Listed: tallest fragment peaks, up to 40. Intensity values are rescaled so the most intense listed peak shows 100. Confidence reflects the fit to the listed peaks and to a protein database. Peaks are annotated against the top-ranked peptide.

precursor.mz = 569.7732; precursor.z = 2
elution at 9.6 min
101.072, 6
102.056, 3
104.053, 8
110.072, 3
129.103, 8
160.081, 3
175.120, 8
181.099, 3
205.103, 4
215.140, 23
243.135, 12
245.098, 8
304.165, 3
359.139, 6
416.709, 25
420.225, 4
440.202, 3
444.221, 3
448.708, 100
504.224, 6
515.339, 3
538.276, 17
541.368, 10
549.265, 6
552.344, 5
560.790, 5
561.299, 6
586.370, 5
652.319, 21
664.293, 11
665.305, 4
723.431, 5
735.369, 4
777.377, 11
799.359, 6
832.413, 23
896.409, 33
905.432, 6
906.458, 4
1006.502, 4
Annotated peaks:
  175.120 y1
  304.165 y2
  538.276 y4
  652.319 y5
  799.359 y6
  896.409 y7
  448.708 y7++
  243.135 b2
  832.413 y7-CH4SO
  416.709 y7-CH4SO++
  504.224 y8-H2O++
  215.140 a2
  245.098 internal PM(ox)
  359.139 internal PM(ox)N
  102.056 Imm-E
  104.053 Imm-M
  110.072 Imm-H
Suggested sequence: LEPM(ox)NPHER
Confidence: 99%
Competing matches: n/a
Modifications: oxidation on M4 | Molecular formula: C47H75N15O16S | Monoisotopic mass: 1137.5237 Da | Explained intensity: 72% | Backbone bonds with an ion: 6 of 8 | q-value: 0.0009 | From protein: RNA-binding protein KhpB (khpB, A0A8S0W1S5) | Protein positions: 167-175 | Species: Acididesulfobacillus acetoxydans | Cleavage: one end was not made by the enzyme | Stretches of unproven order: L1-E2, P6-H7

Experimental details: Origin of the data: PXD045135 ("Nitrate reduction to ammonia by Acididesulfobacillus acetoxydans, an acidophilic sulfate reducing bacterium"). The sample was prepared from Acididesulfobacillus acetoxydans. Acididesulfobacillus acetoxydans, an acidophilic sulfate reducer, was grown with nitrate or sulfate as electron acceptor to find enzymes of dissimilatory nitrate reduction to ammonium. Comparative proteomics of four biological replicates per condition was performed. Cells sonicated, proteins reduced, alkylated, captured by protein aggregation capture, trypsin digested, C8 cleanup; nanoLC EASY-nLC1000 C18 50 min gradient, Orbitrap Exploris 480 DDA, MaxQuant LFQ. Digestion of the proteins employed trypsin. Which instrument and fragmentation? Orbitrap Exploris 480 and HCD.